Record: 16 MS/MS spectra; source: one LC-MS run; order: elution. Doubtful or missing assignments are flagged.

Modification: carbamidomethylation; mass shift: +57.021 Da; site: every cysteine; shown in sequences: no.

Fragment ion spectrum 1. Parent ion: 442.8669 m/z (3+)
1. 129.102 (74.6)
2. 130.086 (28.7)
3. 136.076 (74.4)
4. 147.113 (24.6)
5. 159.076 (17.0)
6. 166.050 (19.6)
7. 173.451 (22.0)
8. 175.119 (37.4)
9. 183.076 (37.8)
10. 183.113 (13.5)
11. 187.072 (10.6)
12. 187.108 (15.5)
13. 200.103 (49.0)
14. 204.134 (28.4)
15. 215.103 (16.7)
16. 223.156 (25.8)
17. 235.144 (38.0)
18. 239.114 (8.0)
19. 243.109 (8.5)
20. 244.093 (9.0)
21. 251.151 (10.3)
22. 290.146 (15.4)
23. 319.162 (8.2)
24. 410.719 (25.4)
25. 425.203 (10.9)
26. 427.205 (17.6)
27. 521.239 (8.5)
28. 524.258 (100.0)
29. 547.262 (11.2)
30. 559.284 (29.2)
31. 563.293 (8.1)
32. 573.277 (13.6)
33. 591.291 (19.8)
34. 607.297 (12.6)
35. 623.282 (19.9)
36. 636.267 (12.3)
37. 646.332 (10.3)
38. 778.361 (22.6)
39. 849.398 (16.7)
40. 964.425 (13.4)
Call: AQVDAGNM[+15.9949]PHDR
P(correct): 90%
Other candidates: none
Molecular formula: C52H83N19O20S
Assignments:
y(1)	175.119
y(2)	290.146
y(3)	427.205
y(4)	524.258
b(2)	200.103
y(5)-CH4SO	607.297
y(7)-CH4SO	778.361
y(8)-CH4SO	849.398
y(9)-CH4SO	964.425
b(2)-NH3	183.076
int AGN	243.109
int DAG	244.093

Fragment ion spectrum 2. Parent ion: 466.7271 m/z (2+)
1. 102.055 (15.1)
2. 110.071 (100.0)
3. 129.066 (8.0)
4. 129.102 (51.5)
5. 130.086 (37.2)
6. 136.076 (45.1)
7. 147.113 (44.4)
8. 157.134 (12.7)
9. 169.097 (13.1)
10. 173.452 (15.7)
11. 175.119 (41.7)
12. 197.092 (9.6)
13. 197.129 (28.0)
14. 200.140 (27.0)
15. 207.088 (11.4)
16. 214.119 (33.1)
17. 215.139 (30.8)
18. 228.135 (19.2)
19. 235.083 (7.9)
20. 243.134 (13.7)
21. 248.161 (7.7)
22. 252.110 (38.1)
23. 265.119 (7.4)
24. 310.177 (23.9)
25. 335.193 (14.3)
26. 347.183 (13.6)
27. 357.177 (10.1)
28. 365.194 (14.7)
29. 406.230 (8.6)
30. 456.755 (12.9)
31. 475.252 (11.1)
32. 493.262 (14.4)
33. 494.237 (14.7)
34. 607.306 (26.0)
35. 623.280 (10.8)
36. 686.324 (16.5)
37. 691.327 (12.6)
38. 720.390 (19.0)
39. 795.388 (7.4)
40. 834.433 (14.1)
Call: HNIEEYK
P(correct): 95%
Other candidates: none
Molecular formula: C41H61N11O14
Assignments:
y(1)	147.113
y(2)	310.177
y(6)	795.388
b(2)	252.110
b(3)	365.194
b(4)	494.237
b(5)	623.280
y(1)-H2O	129.102
y(1)-NH3	130.086
b(2)-NH3	235.083
b(3)-H2O	347.183
int NI-CO	200.140
int IE-CO	215.139
int NI	228.135
int IE	243.134
int NIE	357.177
immonium E	102.055
immonium H	110.071
immonium Y	136.076
Probably co-isolated: VNINSASTK, charge 2, m/z 467.25; its peaks: b(2) 214.119, y(2) 248.161, y(3) 335.193, y(4) 406.230, y(5) 493.262, y(6) 607.306, y(7) 720.390, y(8) 834.433

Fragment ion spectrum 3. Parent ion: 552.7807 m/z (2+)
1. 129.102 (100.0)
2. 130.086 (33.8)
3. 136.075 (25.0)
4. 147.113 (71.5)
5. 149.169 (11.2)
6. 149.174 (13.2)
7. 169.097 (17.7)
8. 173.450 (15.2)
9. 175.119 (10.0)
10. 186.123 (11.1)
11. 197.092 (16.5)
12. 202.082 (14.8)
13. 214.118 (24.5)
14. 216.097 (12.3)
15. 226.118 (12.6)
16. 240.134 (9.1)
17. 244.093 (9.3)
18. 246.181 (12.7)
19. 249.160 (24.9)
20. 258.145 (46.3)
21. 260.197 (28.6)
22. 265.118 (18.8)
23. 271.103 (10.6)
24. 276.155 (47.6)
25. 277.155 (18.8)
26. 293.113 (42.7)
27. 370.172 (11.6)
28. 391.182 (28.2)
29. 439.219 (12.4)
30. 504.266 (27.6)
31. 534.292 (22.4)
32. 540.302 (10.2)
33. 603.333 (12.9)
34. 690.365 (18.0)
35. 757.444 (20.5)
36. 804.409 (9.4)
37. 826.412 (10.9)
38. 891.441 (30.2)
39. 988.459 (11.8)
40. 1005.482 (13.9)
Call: VNSNSVIDEK
P(correct): 99%
Other candidates: none
Molecular formula: C45H77N13O19
Assignments:
y(1)	147.113
y(2)	276.155
y(3)	391.182
y(4)	504.266
y(5)	603.333
y(6)	690.365
y(7)	804.409
y(8)	891.441
y(9)	1005.482
b(2)	214.118
y(1)-H2O	129.102
y(1)-NH3	130.086
y(2)-H2O	258.145
y(9)-NH3	988.459
b(2)-NH3	197.092
a(2)	186.123
int NS	202.082

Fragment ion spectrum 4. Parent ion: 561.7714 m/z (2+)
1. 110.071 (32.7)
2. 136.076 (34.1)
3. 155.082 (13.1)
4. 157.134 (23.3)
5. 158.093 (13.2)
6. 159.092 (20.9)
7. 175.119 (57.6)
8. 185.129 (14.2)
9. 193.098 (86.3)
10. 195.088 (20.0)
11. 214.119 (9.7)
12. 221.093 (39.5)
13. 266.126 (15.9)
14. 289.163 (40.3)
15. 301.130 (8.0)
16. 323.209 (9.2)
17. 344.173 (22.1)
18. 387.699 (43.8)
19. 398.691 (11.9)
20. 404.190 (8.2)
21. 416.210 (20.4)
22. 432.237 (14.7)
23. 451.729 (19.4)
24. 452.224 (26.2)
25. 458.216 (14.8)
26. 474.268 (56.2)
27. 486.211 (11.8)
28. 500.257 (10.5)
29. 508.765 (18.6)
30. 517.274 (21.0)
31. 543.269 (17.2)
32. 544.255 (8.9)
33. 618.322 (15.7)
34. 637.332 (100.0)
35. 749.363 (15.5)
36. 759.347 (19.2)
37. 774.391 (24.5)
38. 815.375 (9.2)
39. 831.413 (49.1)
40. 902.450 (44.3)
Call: GYAGHYGLER
P(correct): 99%
Other candidates: none
Molecular formula: C50H71N15O15
Assignments:
y(1)	175.119
y(4)	474.268
y(5)	637.332
y(6)	774.391
y(6) 2+	387.699
y(7)	831.413
y(7) 2+	416.210
y(8)	902.450
y(8) 2+	451.729
b(2)	221.093
b(5)	486.211
y(1)-NH3	158.093
a(2)	193.098
a(5)	458.216
int GH	195.088
int AGH	266.126
int HY	301.130
immonium H	110.071
immonium Y	136.076

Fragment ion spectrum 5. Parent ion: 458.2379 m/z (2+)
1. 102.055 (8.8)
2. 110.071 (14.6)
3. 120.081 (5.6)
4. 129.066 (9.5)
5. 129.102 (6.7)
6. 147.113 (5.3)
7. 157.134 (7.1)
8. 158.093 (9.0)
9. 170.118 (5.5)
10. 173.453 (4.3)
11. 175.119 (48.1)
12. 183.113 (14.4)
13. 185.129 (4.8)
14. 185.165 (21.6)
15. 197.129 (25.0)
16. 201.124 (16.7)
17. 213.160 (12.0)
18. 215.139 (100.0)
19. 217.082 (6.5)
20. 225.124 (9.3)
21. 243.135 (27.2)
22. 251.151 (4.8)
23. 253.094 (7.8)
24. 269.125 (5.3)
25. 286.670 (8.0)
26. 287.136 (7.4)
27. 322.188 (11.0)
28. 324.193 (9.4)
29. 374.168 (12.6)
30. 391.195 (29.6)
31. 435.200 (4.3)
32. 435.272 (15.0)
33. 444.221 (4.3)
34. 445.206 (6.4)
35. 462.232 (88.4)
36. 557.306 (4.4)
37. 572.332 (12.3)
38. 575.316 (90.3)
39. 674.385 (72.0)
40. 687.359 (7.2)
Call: EVDHLFR
P(correct): 99%
Other candidates: none
Molecular formula: C41H62N12O12
Assignments:
y(1)	175.119
y(2)	322.188
y(3)	435.272
y(4)	572.332
y(4) 2+	286.670
y(5)	687.359
y(1)-NH3	158.093
a(1)	102.055
a(2)	201.124
immonium H	110.071
immonium F	120.081
Probably co-isolated: EIVLASER, charge 2, m/z 458.76; its peaks: b(2) 243.135, y(3) 391.195, y(4) 462.232, y(5) 575.316, y(6) 674.385

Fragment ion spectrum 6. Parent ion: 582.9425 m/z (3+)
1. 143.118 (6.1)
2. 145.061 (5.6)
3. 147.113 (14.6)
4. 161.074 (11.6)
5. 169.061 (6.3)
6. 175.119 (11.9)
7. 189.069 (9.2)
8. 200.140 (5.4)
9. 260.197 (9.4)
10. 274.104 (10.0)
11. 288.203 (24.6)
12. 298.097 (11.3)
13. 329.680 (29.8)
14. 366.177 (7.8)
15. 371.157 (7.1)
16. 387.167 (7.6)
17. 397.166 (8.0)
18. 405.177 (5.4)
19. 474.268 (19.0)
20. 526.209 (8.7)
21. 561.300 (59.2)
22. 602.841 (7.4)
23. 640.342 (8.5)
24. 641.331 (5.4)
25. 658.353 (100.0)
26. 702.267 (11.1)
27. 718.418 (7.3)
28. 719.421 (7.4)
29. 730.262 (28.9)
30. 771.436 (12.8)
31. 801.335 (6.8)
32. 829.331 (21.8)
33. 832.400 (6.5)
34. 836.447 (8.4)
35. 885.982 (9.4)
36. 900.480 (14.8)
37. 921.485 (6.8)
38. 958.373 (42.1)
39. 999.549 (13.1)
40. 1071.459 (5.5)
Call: EGTYCHVELPSGELR
P(correct): 99%
Other candidates: none
Molecular formula: C74H115N21O26S
Assignments:
y(1)	175.119
y(2)	288.203
y(4)	474.268
y(5)	561.300
y(6)	658.353
y(6) 2+	329.680
y(7)	771.436
y(8)	900.480
y(9)	999.549
y(6)-H2O	640.342
y(6)-NH3	641.331
b(2)-H2O	169.061
b(6)-H2O	730.262
b(7)-H2O	829.331
b(8)-H2O	958.373
b(9)-H2O	1071.459
int SG	145.061
int SGE	274.104
int CH	298.097
int HVE	366.177
int PSGE	371.157
int CHV	397.166
int CHVE	526.209

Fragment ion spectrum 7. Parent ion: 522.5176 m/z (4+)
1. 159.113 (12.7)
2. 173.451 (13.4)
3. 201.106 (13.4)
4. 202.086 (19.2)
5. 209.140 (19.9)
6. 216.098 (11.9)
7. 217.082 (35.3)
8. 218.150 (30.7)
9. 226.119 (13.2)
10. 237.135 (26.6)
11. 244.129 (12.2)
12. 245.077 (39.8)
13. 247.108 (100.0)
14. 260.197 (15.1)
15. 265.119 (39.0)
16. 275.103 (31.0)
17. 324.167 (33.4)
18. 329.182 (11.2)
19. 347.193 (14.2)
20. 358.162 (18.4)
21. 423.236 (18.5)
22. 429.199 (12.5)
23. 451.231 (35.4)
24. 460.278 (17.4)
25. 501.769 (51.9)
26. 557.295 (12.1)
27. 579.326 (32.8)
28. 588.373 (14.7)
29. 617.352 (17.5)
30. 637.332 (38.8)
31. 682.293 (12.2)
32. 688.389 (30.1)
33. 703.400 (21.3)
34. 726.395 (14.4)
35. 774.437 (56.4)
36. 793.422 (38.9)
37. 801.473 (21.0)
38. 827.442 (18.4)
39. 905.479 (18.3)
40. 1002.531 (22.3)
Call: EYGVSVHVVDPMADKIEAK
P(correct): 90%
Other candidates: none
Molecular formula: C92H147N23O30S
Assignments:
y(2)	218.150
y(3)	347.193
y(4)	460.278
y(5)	588.373
y(6)	703.400
y(7)	774.437
y(8)	905.479
y(9)	1002.531
y(9) 2+	501.769
y(3)-H2O	329.182
b(2)-H2O	275.103
a(2)	265.119
int GVS-H2O	226.119
int GVS	244.129
int SVH	324.167
int VSVH	423.236
int HVVD	451.231

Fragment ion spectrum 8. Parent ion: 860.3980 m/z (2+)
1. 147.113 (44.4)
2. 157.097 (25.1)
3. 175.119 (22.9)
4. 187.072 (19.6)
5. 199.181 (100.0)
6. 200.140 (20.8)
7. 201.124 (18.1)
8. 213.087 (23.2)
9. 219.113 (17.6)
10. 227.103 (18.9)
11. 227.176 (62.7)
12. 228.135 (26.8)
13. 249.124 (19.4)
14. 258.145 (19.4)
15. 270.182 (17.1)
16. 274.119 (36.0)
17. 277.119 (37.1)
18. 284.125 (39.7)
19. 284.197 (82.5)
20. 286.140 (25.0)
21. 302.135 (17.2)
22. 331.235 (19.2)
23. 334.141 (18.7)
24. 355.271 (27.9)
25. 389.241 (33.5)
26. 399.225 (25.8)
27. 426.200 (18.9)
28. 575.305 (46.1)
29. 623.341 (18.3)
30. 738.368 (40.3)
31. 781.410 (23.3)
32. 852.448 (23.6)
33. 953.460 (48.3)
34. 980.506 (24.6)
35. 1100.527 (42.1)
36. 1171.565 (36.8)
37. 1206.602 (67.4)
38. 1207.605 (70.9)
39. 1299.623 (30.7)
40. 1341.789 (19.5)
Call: GSFEGAAFSQYGELEK
P(correct): 99%
Other candidates: none
Molecular formula: C77H110N18O27
Assignments:
y(1)	147.113
y(3)	389.241
y(5)	575.305
y(6)	738.368
y(8)	953.460
y(9)	1100.527
y(10)	1171.565
y(12)	1299.623
y(2)-H2O	258.145
b(3)-H2O	274.119
int FEG	334.141

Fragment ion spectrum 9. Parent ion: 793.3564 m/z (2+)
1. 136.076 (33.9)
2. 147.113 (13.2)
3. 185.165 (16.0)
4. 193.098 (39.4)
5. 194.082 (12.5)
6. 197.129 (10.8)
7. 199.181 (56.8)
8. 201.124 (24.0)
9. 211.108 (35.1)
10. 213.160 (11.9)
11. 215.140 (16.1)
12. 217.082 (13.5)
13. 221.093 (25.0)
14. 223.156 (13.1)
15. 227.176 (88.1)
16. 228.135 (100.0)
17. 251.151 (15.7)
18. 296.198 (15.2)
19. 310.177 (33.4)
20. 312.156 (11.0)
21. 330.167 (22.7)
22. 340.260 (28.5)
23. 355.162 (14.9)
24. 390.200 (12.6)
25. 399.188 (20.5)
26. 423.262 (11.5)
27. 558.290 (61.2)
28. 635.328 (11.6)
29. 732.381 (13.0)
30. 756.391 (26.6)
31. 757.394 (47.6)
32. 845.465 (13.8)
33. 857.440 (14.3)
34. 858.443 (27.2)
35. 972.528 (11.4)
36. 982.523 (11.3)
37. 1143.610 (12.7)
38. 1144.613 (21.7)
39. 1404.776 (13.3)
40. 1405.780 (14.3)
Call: GYASFEYELSEYK
P(correct): 90%
Other candidates: none
Molecular formula: C74H100N14O25
Assignments:
y(1)	147.113
y(2)	310.177
b(2)	221.093
a(2)	193.098
immonium Y	136.076

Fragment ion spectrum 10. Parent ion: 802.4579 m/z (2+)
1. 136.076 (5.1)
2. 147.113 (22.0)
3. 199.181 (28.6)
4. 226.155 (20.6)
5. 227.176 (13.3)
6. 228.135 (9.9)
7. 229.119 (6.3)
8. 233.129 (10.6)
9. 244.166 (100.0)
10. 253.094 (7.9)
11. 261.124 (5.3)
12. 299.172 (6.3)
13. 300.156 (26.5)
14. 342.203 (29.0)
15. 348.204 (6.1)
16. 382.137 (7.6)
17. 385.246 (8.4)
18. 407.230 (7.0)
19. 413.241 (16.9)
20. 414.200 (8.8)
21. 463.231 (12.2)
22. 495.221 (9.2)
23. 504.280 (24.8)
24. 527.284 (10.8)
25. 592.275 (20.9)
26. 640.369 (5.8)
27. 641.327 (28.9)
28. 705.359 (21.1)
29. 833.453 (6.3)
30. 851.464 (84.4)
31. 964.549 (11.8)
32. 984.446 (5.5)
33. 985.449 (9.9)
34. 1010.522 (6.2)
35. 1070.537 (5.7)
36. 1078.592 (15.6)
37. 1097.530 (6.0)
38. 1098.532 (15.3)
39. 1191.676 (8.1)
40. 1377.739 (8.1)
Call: ILDALNIPIHDELK
P(correct): 99%
Other candidates: none
Molecular formula: C73H122N18O22
Assignments:
y(1)	147.113
y(5)	641.327
y(7)	851.464
y(8)	964.549
y(9)	1078.592
y(10)	1191.676
y(12)	1377.739
b(2)	227.176
b(3)	342.203
b(4)	413.241
b(6)	640.369
y(7)-H2O	833.453
a(2)	199.181
a(4)	385.246
int LN	228.135
int LD	229.119
int HD	253.094
int ALN	299.172
int LDA	300.156
int PIH	348.204
int HDE	382.137
int DALN	414.200
int PIHD	463.231
int IHDE	495.221
int PIHDE	592.275
int PIHDEL	705.359
Probably co-isolated: KFGQMGFMGLPYPK, charge 2, m/z 800.90; its peaks: y(2) 244.166, y(3) 407.230, y(4) 504.280, b(9) 984.446, b(10) 1097.530

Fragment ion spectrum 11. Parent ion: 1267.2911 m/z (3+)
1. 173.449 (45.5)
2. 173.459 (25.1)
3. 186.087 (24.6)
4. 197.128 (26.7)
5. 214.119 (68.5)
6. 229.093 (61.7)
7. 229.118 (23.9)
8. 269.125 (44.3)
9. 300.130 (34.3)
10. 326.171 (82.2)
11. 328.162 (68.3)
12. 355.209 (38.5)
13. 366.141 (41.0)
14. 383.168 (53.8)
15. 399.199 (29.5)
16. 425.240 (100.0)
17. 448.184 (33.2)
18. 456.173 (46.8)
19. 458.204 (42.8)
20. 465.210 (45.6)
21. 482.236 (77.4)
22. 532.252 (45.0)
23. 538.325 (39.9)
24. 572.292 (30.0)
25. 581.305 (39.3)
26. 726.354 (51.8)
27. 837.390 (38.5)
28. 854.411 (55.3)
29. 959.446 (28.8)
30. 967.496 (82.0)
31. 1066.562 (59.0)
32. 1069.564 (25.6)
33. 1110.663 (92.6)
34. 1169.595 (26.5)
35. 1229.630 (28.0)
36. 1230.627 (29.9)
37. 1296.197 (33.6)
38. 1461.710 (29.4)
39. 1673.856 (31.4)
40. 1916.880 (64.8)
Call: VNNATVSQPVEVIGFNNVPDAGDTMYVIQNEQHAK selected as M+1
P(correct): 90%
Other candidates: none
Molecular formula: C164H256N46O56S
Assignments:
y(3)	355.209
y(6)	726.354
y(7)	854.411
y(8)	967.496
y(9)	1066.562
y(10)	1229.630
y(12)	1461.710
y(17)	1916.880
b(2)	214.119
b(3)	328.162
b(4)	399.199
y(7)-NH3	837.390
b(5)-H2O	482.236
b(6)-H2O	581.305
int NNA	300.130
int PVE	326.171
int PVEV	425.240
int PDAGD	456.173
int PVEVI	538.325
y(10) 13C	1230.627

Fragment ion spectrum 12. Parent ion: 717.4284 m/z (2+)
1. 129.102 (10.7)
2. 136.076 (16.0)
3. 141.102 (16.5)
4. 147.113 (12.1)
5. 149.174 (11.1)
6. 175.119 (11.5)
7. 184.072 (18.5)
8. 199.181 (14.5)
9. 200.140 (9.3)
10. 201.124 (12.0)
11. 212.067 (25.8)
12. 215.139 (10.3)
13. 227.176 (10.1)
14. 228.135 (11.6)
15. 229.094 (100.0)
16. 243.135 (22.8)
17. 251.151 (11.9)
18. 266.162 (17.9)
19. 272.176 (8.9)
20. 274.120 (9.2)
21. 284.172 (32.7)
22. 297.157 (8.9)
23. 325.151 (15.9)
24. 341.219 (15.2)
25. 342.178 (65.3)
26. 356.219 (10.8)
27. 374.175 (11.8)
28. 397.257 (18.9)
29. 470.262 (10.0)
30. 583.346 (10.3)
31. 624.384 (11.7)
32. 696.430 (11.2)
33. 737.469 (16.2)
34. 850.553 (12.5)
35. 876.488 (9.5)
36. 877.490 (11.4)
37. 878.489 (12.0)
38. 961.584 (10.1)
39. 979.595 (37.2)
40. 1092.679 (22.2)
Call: NNLIELLNILHK
P(correct): 99%
Other candidates: none
Molecular formula: C65H112N18O18
Assignments:
y(1)	147.113
y(2)	284.172
y(3)	397.257
y(5)	624.384
y(6)	737.469
y(7)	850.553
y(8)	979.595
y(9)	1092.679
b(2)	229.094
b(3)	342.178
y(1)-H2O	129.102
y(2)-H2O	266.162
y(8)-H2O	961.584
b(2)-NH3	212.067
b(3)-NH3	325.151
int LI-CO	199.181
int NL-CO	200.140
int IE-CO	215.139
int LI	227.176
int NL	228.135
int IE	243.135
int LH	251.151
int NLI	341.219
int LIE	356.219
int NLIE	470.262

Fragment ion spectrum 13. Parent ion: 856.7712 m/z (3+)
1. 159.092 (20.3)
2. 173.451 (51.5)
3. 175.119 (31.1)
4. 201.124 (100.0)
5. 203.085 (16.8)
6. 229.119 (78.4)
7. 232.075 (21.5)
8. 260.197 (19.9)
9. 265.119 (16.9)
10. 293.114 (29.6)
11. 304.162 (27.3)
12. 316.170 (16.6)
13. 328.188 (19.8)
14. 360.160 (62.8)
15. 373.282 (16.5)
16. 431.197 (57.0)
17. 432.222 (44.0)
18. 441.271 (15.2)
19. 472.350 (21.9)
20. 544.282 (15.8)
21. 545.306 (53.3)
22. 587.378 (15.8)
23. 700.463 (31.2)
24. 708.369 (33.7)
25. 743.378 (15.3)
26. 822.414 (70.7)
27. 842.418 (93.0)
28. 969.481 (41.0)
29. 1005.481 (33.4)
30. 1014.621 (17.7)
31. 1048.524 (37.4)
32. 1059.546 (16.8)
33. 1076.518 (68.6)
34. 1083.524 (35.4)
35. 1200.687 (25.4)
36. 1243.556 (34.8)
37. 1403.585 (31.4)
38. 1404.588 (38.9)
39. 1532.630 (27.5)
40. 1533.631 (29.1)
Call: IRDGVWDYAYEGESNIIDVLIK
P(correct): 90%
Other candidates: none
Molecular formula: C117H178N28O37
Assignments:
y(2)	260.197
y(3)	373.282
y(4)	472.350
y(5)	587.378
y(6)	700.463
y(9)	1014.621
y(11)	1200.687
b(7)	842.418
b(8)	1005.481
b(9)	1076.518
a(9)	1048.524
int IDV	328.188
int IIDV	441.271
immonium W	159.092

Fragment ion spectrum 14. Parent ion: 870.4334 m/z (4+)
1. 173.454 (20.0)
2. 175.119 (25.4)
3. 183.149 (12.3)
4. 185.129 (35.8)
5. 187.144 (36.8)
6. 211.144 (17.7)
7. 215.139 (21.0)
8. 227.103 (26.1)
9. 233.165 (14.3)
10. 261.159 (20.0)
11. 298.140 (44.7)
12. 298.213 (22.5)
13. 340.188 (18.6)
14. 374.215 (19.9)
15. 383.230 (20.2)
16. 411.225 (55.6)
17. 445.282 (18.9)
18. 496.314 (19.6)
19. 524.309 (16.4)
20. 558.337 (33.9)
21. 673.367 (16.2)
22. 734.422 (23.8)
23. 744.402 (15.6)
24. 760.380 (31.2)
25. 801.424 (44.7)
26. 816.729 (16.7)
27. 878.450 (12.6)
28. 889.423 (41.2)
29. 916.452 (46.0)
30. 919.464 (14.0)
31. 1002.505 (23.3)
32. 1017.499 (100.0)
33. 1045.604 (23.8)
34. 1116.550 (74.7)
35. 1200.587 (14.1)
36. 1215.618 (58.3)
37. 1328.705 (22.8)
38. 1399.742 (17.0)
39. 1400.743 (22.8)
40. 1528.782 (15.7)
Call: LNGIGKNEQILFFQAVDEMMGHQYANVQQR
P(correct): 60%
Other candidates: none
Assignments:
y(1)	175.119
y(7)	878.450
y(10)	1200.587
Probably co-isolated: IAIFIDDMIDTAGTITNGADAIAQR, charge 3, m/z 869.44; its peaks: b(2) 185.129, b(3) 298.213, y(3) 374.215, b(4) 445.282, y(5) 558.337, y(6) 673.367, y(7) 744.402, y(8) 801.424, b(8) 919.464

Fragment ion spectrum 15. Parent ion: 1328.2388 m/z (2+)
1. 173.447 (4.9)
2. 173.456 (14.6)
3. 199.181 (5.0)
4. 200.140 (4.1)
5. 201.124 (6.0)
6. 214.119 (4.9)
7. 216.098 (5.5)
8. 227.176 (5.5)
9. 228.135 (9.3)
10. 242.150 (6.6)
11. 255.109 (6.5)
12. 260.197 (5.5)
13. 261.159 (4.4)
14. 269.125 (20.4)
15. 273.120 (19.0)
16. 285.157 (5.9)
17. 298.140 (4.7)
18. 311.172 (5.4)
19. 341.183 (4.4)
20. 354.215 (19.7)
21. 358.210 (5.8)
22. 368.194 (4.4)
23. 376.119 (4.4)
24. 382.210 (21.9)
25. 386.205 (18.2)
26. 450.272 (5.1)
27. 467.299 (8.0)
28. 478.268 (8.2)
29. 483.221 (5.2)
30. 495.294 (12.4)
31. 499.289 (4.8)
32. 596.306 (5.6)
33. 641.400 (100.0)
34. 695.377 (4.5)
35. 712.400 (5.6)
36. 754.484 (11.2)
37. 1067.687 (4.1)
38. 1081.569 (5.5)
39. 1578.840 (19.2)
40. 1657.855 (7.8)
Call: GSQLINVAAGGTLYQDLSLIPGNILK
P(correct): 90%
Other candidates: none
Molecular formula: C119H199N31O37
Assignments:
y(2)	260.197
y(6)	641.400
y(7)	754.484
y(10)	1067.687
b(3)	273.120
b(4)	386.205
b(5)	499.289
b(7)	712.400
b(3)-H2O	255.109
b(4)-H2O	368.194
b(6)-NH3	596.306
b(7)-NH3	695.377
a(4)	358.210
int LI-CO	199.181
int IN-CO	200.140
int LS	201.124
int NV	214.119
int SQ	216.098
int LI	227.176
int IN	228.135
int QL	242.150
int PGN	269.125
int NVA	285.157
int IPGN	382.210
int PGNIL	495.294

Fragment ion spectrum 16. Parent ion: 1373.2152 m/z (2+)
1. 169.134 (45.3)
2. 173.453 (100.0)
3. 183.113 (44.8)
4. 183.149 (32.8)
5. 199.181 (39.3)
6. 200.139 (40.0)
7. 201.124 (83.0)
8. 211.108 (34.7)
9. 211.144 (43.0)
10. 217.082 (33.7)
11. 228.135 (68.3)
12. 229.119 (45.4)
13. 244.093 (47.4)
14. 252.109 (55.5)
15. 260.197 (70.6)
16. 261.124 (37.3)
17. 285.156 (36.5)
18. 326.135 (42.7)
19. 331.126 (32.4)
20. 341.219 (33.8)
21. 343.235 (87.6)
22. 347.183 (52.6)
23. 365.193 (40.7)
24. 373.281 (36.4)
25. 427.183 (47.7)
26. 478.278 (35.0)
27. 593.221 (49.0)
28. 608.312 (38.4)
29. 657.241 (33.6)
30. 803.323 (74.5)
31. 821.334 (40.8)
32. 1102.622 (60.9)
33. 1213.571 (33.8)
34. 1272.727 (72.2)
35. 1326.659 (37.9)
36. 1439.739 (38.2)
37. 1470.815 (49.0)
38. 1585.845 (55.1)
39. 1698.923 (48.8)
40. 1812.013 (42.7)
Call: EVDTDNFLLIDVLERDLENELLK
P(correct): 90%
Other candidates: none
Molecular formula: C121H197N29O43
Assignments:
y(2)	260.197
y(3)	373.281
y(12)	1470.815
y(13)	1585.845
y(14)	1698.923
y(15)	1812.013
b(2)	229.119
b(7)	821.334
b(2)-H2O	211.108
b(3)-H2O	326.135
b(4)-H2O	427.183
b(6)-NH3	657.241
b(7)-H2O	803.323
a(2)	201.124
int TDN	331.126

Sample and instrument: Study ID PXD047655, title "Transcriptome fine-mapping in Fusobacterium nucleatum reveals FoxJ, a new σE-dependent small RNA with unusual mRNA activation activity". The sample material stems from Fusobacterium nucleatum subsp. nucleatum ATCC 23726. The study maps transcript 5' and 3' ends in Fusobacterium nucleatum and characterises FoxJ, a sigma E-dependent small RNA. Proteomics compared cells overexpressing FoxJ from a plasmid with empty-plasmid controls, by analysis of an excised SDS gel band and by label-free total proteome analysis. Conditions of this sample: strain: ATCC 23726; material: cells; genome: NZ_CP028109.1. Digestion enzyme: trypsin. The measurements used Orbitrap Fusion as the mass spectrometer and HCD for fragmentation.